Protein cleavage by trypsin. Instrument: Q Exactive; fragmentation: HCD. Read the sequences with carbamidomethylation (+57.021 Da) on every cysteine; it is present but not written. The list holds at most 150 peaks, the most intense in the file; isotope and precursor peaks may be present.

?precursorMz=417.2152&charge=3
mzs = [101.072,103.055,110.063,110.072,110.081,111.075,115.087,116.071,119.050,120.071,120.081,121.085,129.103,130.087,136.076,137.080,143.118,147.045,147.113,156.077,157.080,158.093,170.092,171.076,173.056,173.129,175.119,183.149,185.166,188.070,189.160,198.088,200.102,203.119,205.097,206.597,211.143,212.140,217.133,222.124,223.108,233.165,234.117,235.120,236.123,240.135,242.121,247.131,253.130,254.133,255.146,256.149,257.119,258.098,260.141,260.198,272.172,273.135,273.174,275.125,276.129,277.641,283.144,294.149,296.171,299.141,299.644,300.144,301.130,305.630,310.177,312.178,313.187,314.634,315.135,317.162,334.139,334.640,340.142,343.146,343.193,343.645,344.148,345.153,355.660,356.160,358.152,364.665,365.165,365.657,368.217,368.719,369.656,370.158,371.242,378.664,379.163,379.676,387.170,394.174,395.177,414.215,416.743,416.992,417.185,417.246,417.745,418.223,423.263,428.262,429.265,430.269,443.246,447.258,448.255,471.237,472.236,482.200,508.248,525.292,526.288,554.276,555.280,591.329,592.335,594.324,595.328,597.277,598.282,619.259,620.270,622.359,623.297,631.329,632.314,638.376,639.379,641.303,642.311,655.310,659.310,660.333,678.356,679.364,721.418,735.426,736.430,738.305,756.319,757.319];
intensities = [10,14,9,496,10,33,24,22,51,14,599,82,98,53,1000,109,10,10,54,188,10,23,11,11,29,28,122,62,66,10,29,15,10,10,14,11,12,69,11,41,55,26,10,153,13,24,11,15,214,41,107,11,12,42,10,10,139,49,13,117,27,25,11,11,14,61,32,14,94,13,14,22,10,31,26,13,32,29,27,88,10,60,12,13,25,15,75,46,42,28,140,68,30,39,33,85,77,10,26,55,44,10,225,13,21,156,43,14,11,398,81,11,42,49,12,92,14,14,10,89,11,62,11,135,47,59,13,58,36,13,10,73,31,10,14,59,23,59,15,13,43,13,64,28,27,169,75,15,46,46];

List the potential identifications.
HYGITSYGVPR, probability 0.99

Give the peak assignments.
136.076: imm(Y)
110.072: imm(H)
428.262: y4
272.172: y2
591.329: y5
175.119: y1
137.080: imm(Y) iso1
255.146: y2-NH3
301.130: b2
471.237: b4
429.265: y4 iso1
358.152: b3
678.356: y6
554.276: b5-H2O
641.303: b6-H2O
273.135: a2
592.335: y5 iso1
659.310: b6
371.242: y3
111.075: imm(H) iso1
679.364: y6 iso1
340.142: b3-H2O
277.641: b5-H2O²⁺
158.093: y1-NH3
642.311: b6-H2O iso1
296.171: y5²⁺
273.174: y2 iso1
256.149: y2-NH3 iso1
555.280: b5-H2O iso1
430.269: y4 iso2

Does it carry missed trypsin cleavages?
It has none.

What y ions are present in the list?
y1, y2, y3, y4, y5 and y6.

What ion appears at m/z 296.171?
m/z 296.171 is due to y5²⁺, that is, the last 5 residues (YGVPR), charge 2+.